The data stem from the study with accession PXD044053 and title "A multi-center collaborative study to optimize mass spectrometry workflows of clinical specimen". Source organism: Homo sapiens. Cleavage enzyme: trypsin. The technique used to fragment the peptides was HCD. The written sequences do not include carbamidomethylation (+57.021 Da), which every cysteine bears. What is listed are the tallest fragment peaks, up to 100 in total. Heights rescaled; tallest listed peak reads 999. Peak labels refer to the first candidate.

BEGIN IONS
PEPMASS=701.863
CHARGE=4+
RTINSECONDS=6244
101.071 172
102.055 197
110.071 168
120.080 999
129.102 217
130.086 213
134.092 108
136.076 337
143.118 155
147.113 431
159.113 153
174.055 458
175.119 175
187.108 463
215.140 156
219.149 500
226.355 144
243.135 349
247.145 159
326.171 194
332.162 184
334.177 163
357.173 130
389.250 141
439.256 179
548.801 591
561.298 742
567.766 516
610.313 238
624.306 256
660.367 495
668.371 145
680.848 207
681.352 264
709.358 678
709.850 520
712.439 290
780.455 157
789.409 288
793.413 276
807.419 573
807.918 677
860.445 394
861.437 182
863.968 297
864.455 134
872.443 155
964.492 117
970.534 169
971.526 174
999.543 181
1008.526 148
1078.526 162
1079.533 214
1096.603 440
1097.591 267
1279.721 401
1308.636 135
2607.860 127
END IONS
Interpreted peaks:
  102.06 a1+
  110.07 imm. H
  175.12 y1+
  389.25 y3+
  561.30 y5+
  567.77 b10++
  624.31 b11++
  660.37 y6+
  680.85 b12++
  681.35 b12++ isotope
  709.36 b13++
  789.41 y7+
  807.42 b15++
  807.92 b15++ isotope
  860.45 y8+
  863.97 b16++
  864.46 y16++
  964.49 b17-NH3++
  1008.53 b18++
  1078.53 y9+
  1079.53 y9+ isotope
Plausible peptides: {"ERGPEEEHLGILGPVIW(+31.99)AEVGDTIR": 0.90}
Modified residues: dioxidation on W17 | Formula: C123H194N34O41 | Intensity explained: 40% | Backbone bonds with an ion: 13 of 24 | Protein match: Ceruloplasmin (CP, P00450) | Taxon: Homo sapiens | Precursor neutral mass: 2803.423 Da